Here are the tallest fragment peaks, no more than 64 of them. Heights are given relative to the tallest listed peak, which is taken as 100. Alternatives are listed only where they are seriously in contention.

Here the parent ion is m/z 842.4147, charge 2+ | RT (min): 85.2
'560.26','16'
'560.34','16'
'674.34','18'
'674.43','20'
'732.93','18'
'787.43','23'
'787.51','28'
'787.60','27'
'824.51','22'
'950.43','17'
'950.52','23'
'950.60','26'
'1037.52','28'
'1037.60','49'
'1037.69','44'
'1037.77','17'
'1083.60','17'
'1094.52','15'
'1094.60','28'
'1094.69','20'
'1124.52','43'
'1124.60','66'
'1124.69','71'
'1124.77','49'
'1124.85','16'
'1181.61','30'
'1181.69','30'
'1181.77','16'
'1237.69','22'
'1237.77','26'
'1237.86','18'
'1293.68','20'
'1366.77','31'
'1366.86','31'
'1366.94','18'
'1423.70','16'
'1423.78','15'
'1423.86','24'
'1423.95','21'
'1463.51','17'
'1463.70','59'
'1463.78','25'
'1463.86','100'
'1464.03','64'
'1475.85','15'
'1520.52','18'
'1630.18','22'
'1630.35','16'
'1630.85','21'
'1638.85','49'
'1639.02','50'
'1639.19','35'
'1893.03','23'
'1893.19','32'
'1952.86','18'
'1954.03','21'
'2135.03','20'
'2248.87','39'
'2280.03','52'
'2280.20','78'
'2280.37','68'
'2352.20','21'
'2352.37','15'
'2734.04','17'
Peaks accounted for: {"674.43": "y6", "787.51": "y7", "950.60": "y8", "1037.60": "y9", "1124.69": "y10", "1237.77": "y11", "1366.86": "y12", "1463.86": "y13", "560.34": "b4", "1423.86": "b12", "1293.68": "b11-NH3"}
Interpretation: (+57.02)-YPELSSYLDNAINK (confidence 0.30) or other (confidence 0.70)

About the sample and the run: Species listed for the study: Mycoplasmoides genitalium G37 and Mycoplasma mycoides subsp. capri str. GM12. Digest: trypsin. MS used: LTQ Orbitrap Velos Pro. Fragment tolerance: 0.5 m/z.